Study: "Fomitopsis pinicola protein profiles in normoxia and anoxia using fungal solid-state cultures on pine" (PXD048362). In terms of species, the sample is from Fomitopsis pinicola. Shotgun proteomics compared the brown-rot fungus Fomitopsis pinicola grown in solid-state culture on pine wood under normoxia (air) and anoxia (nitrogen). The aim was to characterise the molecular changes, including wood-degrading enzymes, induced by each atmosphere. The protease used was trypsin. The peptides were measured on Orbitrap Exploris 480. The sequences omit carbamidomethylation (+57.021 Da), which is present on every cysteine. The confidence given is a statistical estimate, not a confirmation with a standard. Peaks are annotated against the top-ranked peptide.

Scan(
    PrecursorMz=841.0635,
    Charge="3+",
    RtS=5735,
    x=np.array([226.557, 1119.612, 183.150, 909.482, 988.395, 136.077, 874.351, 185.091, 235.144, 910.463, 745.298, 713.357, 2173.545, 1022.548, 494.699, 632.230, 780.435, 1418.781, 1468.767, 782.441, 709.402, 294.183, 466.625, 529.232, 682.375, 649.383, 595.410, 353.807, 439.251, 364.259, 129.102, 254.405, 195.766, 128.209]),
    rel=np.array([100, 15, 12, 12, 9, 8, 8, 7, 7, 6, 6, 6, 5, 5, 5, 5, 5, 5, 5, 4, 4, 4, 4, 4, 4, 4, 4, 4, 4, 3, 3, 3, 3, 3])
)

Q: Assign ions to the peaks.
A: y1-H2O+ 129.10, imm Y 136.08, y2+ 294.18, b8++ 494.70, b5+ 632.23, y5+ 649.38, internal PIEMLE 713.36, b6+ 745.30, y6+ 780.44, b7+ 874.35, y7+ 909.48, b8+ 988.40, y8+ 1022.55, y9+ 1119.61

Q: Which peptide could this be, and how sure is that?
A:
#1 NCGHYIENIGDEPIEMLEIFK: confident, 99%